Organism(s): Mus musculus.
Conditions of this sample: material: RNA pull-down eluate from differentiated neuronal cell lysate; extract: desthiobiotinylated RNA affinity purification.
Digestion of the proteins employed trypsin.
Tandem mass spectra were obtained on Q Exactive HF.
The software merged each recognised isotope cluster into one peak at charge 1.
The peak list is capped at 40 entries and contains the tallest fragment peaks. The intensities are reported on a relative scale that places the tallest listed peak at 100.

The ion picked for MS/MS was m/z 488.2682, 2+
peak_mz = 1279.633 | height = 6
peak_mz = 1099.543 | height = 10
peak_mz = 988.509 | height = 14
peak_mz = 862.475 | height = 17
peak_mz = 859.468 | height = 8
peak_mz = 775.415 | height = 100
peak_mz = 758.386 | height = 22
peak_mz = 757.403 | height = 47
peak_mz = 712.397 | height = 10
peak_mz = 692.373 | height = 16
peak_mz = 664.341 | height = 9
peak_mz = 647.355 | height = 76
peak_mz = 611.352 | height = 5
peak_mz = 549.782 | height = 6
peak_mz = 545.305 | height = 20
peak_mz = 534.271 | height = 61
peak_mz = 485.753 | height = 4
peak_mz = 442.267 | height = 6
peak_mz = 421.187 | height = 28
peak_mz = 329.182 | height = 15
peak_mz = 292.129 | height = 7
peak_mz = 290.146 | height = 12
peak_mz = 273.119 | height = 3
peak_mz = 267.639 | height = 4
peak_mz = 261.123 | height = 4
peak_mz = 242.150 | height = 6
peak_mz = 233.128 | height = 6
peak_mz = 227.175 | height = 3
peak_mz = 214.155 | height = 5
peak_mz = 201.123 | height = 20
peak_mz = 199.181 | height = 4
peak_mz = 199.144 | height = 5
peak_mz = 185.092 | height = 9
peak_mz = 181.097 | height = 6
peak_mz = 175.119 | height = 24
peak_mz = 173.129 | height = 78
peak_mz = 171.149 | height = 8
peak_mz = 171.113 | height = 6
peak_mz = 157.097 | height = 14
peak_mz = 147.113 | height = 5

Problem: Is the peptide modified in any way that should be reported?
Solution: Modifications to report: none.

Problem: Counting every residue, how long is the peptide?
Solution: 8 residues in total.

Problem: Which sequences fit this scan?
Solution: {"SLQLLMDR": "99%"}

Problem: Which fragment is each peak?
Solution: 173.129: a2, 175.119: y1, 199.181: internal LL-CO, 201.123: b2, 214.155: internal LQ-CO, 227.175: internal LL, 242.150: internal LQ, 267.639: y4 2+, 273.119: y2-NH3, 290.146: y2, 329.182: b3, 421.187: y3, 442.267: b4, 534.271: y4, 647.355: y5, 757.403: y6-H2O, 758.386: y6-NH3, 775.415: y6

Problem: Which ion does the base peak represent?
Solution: m/z 775.415 is due to y6, that is, the last 6 residues (QLLMDR), charge 1+.